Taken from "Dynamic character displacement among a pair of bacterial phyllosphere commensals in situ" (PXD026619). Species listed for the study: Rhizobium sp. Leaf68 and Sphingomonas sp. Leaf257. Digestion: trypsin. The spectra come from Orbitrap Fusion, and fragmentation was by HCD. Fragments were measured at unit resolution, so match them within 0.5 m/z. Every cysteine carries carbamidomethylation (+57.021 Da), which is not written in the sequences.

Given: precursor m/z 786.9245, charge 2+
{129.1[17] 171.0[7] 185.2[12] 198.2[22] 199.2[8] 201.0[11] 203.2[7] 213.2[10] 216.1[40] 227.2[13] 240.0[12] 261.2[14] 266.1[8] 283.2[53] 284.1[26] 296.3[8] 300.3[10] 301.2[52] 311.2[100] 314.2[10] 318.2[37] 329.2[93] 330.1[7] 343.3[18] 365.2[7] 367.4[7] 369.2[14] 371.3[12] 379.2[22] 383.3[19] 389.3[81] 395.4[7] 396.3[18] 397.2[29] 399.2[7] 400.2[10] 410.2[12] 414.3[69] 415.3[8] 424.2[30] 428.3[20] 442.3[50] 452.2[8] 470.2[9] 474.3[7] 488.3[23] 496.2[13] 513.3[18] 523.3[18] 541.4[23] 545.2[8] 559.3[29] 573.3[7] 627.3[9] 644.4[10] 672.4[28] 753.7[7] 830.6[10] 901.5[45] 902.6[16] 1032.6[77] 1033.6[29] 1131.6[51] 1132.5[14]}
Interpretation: AGSLIVMNDLAVAGNK (prob. 99%)
Chemical formula: C67H117N19O22S
Intensity explained: 69%
Bonds covered: 11 of 15
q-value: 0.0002
Protein match: Large ribosomal subunit protein uL4 (rplD, A0A147ITK0)
Measured neutral mass: 1571.834 Da
Peak identities:
b2	129.1
b3-H2O	198.2
b3	216.1
y2	261.2
y3-H2O	300.3
y3-NH3 or a4	301.2
b4-H2O	311.2
y3	318.2
b4	329.2
y4-H2O	371.3
y4	389.3
a5	414.3
b5-H2O	424.2
b5	442.3
y5-H2O	470.2
y5	488.3
a6	513.3
b6-H2O	523.3
b6	541.4
y6	559.3
a7	644.4
b7 or y7	672.4
y9	901.5
y9 isotope	902.6
y10	1032.6
y10 isotope	1033.6
y11	1131.6
y11 isotope	1132.5